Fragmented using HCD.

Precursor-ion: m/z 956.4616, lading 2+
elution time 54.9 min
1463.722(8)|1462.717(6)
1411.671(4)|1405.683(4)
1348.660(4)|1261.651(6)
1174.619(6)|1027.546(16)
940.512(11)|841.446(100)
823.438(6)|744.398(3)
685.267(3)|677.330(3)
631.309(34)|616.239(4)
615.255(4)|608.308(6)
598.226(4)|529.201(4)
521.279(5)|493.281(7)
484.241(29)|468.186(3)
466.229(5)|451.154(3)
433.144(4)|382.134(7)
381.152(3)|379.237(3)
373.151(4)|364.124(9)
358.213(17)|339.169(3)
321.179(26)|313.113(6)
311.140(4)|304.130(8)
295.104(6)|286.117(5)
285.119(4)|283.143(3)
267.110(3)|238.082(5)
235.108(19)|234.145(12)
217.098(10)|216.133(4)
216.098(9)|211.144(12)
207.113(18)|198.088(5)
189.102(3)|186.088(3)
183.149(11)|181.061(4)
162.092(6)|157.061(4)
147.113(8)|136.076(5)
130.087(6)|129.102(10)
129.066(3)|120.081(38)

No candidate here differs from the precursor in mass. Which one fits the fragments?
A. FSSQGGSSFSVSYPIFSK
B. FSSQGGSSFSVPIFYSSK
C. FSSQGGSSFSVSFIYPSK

B, FSSQGGSSFSVPIFYSSK.

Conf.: high, 99%
Fragment matches: 120.081: F immonium, 129.102: y1-H2O, 130.087: y1-NH3, 136.076: Y immonium, 147.113: y1, 183.149: int. PI-CO, 186.088: int. QG, 198.088: int. SQ-H2O, 207.113: a2, 211.144: int. PI, 216.098: int. SQ, 216.133: y2-H2O, 217.098: b2-H2O, 234.145: y2, 235.108: b2, 283.143: int. FY-CO, 304.130: b3-H2O, 311.140: int. FY, 321.179: y3, 358.213: int. PIF, 466.229: y4-H2O, 484.241: y4, 521.279: int. PIFY, 608.308: int. PIFYS, 631.309: y5, 744.398: y6, 823.438: y7-H2O, 841.446: y7, 940.512: y8, 1027.546: y9, 1174.619: y10, 1261.651: y11, 1348.660: y12, 1405.683: y13, 1411.671: b14-NH3, 1462.717: y14, 1463.722: y14 isotope